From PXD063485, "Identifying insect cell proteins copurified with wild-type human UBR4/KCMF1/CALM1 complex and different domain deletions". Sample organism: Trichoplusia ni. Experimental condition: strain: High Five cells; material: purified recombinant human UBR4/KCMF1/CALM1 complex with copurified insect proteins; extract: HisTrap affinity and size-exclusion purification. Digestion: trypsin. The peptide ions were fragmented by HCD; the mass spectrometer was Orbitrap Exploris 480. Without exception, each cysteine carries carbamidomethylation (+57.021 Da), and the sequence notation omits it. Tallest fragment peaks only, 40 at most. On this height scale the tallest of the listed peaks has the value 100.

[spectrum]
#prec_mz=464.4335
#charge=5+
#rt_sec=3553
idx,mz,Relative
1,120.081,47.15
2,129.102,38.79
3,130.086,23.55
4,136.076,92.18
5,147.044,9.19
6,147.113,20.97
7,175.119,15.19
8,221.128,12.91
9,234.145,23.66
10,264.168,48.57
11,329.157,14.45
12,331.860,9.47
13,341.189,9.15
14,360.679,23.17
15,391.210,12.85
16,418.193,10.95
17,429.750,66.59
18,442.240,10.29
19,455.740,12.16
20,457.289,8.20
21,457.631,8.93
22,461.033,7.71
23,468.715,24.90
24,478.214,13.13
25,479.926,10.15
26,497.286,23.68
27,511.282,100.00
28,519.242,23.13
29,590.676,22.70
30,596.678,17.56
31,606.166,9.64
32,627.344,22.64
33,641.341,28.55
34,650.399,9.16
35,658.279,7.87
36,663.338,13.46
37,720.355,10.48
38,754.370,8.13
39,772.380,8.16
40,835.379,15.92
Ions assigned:
147.113	y1 +K
234.145	y2 +S
478.214	y4 +DE
720.355	y6 +NK
360.679	y6++
835.379	y7 +D
418.193	y7++
468.715	y8++ +T
519.242	y9++ +T
329.157	b3 +GDR
442.240	b4 +L
429.750	b7++ +LFR
511.282	b8++ +Y
341.189	b8+++
641.341	b10++ +PY
129.102	y1-H2O
130.086	y1-NH3
461.033	prec-NH3^5
120.081	F immonium
136.076	Y immonium
Sequence: GDRLLFRYPYTTDNKDESK - 99%
Formula: C102H156N28O34
Calculated mass: 2317.1339 Da
Intensity explained: 68%
Backbone bonds with an ion: 11 of 18
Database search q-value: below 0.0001
From protein: GATOR complex protein NPRL3 (LOC113496034, A0A7E5VRX3)
Location: 17-35
Organism: Trichoplusia ni
Precursor neutral mass: 2317.131 Da